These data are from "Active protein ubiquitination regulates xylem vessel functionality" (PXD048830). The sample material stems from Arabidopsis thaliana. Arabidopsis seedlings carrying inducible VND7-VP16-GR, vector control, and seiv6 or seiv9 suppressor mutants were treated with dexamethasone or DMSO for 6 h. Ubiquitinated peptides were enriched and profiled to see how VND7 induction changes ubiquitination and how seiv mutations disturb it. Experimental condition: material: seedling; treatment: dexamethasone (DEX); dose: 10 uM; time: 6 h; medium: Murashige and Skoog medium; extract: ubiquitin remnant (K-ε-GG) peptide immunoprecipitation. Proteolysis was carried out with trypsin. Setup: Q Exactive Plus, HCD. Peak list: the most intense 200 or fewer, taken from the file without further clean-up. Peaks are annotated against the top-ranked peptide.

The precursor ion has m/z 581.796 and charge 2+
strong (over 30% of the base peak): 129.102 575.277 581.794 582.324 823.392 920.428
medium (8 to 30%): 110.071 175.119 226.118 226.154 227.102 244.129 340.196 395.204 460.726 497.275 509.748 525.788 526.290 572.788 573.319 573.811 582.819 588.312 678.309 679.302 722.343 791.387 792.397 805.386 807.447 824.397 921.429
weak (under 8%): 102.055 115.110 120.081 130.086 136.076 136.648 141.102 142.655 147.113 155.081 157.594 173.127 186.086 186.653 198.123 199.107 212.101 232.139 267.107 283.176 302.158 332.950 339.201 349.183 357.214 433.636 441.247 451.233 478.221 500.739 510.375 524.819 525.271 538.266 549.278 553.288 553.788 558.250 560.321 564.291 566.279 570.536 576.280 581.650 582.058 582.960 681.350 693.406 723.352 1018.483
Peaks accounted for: parent++ = 581.794; y5 = 575.277; y7 = 823.392; b2 = 340.196; y6 = 722.343; b4 = 588.312; y7 13C = 824.397; y8++ = 460.726; y1 = 175.119; parent-H2O++ = 572.788; y7-H2O = 805.386; y6 13C = 723.352; y5 13C = 576.280; b3 = 441.247; y3 = 349.183; imm(F) = 120.081; y5-NH3 = 558.250; a4 = 560.321; imm(E) = 102.055; y4 = 478.221
First choice: K(gg)PTFPESSR
Certainty: 99%
Chemical formula: C50H79N15O17
Observed mass: 1161.577 Da
Order not fixed by the main ion series: none